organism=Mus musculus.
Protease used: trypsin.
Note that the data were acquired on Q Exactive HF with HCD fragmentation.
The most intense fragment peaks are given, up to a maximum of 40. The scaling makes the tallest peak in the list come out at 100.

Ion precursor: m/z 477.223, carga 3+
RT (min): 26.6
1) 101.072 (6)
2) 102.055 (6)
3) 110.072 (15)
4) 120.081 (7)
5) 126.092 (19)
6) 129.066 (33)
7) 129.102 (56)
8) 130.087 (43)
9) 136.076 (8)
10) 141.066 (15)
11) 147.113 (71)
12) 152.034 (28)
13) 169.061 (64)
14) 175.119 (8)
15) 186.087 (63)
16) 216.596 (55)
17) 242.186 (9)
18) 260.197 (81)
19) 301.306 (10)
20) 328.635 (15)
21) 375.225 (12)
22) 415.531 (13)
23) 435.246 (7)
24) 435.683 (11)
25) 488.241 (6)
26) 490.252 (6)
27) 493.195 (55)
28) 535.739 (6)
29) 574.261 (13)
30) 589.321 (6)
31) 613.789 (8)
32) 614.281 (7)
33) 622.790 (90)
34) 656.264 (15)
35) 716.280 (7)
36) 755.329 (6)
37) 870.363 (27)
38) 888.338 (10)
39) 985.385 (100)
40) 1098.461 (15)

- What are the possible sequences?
  GQPGDRDDVDDLK (99%)

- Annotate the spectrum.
  Imm-Q (101.072), y1-H2O (129.102), y1-NH3 (130.087), y1 (147.113), b2-NH3 (169.061), b2 (186.087), y2-H2O (242.186), y2 (260.197), y3 (375.225), y11³⁺ (415.531), y8²⁺ (488.241), y4 (490.252), y10²⁺ (574.261), y5 (589.321), y11-H2O²⁺ (613.789), y11-NH3²⁺ (614.281), y11²⁺ (622.790), int PGDRDD (656.264)